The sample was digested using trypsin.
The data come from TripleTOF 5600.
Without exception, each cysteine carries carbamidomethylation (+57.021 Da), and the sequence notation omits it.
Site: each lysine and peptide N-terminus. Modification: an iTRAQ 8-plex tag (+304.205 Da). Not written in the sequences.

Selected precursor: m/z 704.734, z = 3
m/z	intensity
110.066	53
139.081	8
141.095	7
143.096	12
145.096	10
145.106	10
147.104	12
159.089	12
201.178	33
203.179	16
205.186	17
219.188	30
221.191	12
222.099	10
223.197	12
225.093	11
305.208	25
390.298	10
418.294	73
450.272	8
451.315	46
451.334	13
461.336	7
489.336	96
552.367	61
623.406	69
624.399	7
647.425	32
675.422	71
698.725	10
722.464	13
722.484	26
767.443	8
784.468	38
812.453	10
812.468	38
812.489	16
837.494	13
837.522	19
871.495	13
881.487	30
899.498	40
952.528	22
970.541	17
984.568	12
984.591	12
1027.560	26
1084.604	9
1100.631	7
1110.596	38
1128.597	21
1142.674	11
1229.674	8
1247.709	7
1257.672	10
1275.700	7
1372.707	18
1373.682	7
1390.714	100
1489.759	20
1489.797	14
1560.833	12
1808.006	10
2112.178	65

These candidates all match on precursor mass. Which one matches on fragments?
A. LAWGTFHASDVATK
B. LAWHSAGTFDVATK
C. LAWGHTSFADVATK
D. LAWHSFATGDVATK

B: LAWHSAGTFDVATK.

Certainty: 99%
Fragment assignments:
451.315: y1
552.367: y2
623.406: y3
722.464: y4
837.494: y5
984.568: y6
418.294: b1
489.336: b2
675.422: b3
812.468: b4
899.498: b5
970.541: b6
1027.560: b7
1128.597: b8
1275.700: b9
1390.714: b10
1489.759: b11
1560.833: b12
881.487: b5-18
952.528: b6-18
1110.596: b8-18
1257.672: b9-18
1372.707: b10-18
390.298: a1
461.336: a2
647.425: a3
698.725: prec-18(3+)
2112.178: prec